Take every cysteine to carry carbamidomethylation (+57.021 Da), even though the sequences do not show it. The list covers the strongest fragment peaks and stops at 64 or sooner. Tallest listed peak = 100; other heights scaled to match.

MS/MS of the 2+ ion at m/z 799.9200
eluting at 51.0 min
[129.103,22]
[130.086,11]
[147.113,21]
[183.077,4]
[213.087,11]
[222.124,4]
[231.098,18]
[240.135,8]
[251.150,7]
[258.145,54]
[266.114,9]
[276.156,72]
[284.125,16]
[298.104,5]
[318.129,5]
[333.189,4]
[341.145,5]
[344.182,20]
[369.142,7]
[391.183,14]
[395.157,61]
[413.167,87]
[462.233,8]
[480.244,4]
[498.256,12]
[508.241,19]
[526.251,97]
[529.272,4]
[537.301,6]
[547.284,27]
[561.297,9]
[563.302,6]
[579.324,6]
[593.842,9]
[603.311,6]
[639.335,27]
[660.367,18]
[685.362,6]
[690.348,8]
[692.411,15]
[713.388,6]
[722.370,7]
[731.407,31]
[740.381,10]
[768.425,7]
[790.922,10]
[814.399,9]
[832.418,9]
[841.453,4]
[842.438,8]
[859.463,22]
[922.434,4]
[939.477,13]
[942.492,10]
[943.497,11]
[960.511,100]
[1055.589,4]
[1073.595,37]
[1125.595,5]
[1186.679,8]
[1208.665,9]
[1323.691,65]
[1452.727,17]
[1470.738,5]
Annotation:
147.113,y1
276.156,y2
391.183,y3
547.284,y4
660.367,y5
731.407,y6
859.463,y7
960.511,y8
1073.595,y9
537.301,y9²⁺
1186.679,y10
593.842,y10²⁺
183.077,b2
284.125,b3
413.167,b4
526.251,b5
639.335,b6
740.381,b7
939.477,b9
1208.665,b11
1323.691,b12
1452.727,b13
129.103,y1-H2O
130.086,y1-NH3
258.145,y2-H2O
529.272,y4-H2O
713.388,y6-H2O
841.453,y7-H2O
842.438,y7-NH3
942.492,y8-H2O
1055.589,y9-H2O
266.114,b3-H2O
395.157,b4-H2O
508.241,b5-H2O
722.370,b7-H2O
498.256,a5
790.922,precursor-H2O²⁺
213.087,internal TE-H2O
231.098,internal TE
344.182,internal TEL
943.497,y8-H2O isotope
Likeliest peptide: (pyro)-QATELITQALRDEK (confident)
Chemical formula: C68H115N19O25; Calculated monoisotopic mass: 1597.8312 Da; Cleavages seen: 12 of 13; Source protein: Sorting nexin-15 (SNX15, Q9NRS6); Protein positions: 271-284; Species: Homo sapiens

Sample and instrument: In terms of species, the sample is from Homo sapiens. Fragmentation: HCD.